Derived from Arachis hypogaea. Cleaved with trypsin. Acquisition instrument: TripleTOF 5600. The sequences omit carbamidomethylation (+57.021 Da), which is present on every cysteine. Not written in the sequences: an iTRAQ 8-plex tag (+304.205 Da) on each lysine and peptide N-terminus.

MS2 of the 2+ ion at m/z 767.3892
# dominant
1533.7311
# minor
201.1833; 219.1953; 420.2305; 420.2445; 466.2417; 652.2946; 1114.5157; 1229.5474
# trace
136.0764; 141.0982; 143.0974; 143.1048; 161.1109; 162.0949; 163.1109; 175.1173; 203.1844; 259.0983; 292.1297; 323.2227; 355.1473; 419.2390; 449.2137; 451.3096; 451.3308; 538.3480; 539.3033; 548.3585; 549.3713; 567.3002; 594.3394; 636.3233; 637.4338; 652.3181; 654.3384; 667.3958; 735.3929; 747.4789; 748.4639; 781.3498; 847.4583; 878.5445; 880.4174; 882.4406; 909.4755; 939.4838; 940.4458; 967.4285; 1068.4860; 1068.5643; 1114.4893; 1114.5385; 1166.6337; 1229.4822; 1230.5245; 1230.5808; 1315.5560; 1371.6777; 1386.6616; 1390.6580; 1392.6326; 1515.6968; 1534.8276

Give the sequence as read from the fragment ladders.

The neutral mass of the precursor (m/z 767.3892, 2+) is 1532.764 Da.

With water plus a proton (19.018) as the starting point, the y ladder from the C-terminus reads:
y1 175.1173: +156.0995 = R
y3 466.2417: +291.1244 = a gap, perhaps Q + Y
y5 652.2946: +186.0529 = a gap, perhaps A + D, or E + G
y6 781.3498: +129.0552 = E
y7 880.4174: +99.0676 = V
y9 1114.5157: +234.0983 = a gap, perhaps A + Y, or F + S, or H + P
Subtract the last y ion from the whole peptide (MH+): 419.26 = D with the terminal +304.21

Starting from a proton (1.007), the b series reads from the N-terminus:
b1 420.2445: +419.2372 = D with the terminal +304.21
b2 567.3002: +147.0557 = F
b3 654.3384: +87.0382 = S
b5 882.4406: +228.1022 = a gap, perhaps D + L/I, or E + V, or M + P, or N + N

Partial sequence: DFSVE(186.0529 Da)(291.1244 Da)R.

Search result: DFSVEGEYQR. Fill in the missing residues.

The gap of 186.0529 is GE, calculated 186.064.
The gap of 291.1244 is YQ, calculated 291.122.
Total: 1532.741 Da calculated, 1532.764 Da from the precursor.

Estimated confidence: confident, 99%
Peaks accounted for: 136.0764 [immonium Y], 175.1173 [y1], 420.2445 [b1], 449.2137 [y3-NH3], 466.2417 [y3], 539.3033 [a2], 567.3002 [b2], 636.3233 [b3-H2O], 652.2946 [y5], 654.3384 [b3], 735.3929 [b4-H2O], 781.3498 [y6], 880.4174 [y7], 882.4406 [b5], 939.4838 [b6], 1114.5157 [y9]